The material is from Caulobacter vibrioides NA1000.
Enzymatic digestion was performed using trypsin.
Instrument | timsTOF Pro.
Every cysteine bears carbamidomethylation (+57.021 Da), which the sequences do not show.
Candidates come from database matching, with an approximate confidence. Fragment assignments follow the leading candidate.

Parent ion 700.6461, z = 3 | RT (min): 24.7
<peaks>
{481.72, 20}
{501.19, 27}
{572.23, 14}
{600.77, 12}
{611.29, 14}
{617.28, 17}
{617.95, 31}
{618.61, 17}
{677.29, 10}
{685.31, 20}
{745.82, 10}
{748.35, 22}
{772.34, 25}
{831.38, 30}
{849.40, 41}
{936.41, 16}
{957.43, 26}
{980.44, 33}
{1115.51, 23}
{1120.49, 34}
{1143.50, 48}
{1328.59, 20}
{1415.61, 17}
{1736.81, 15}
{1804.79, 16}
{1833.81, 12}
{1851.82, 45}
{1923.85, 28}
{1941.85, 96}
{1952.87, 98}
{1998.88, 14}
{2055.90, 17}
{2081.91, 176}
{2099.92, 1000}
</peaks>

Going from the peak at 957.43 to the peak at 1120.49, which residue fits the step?
The match is tyrosine (Y): gap 163.06, residue mass 163.06.

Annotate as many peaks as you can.
ion	m/z
b9-H2O²⁺	481.72
y4	501.19
y5	572.23
b11²⁺	600.77
b6	611.29
y6	685.31
b7	748.35
y7	772.34
b8-H2O	831.38
b8	849.40
y9	957.43
b9	980.44
a10	1115.51
y10	1120.49
b10	1143.50
b12	1328.59
b13	1415.61
b16	1736.81
y16	1804.79
b17-H2O	1833.81
b17	1851.82
y17-H2O	1923.85
y17	1941.85
b18	1952.87
y18	1998.88
prec	2099.92

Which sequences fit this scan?
TGHAMLHTMYGQSLAHDTE [confident]

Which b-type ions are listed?
b6, b7, b8, b9, b10, b11, b12, b13, b16, b17 and b18.

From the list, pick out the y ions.
y4, y5, y6, y7, y9, y10, y16, y17 and y18.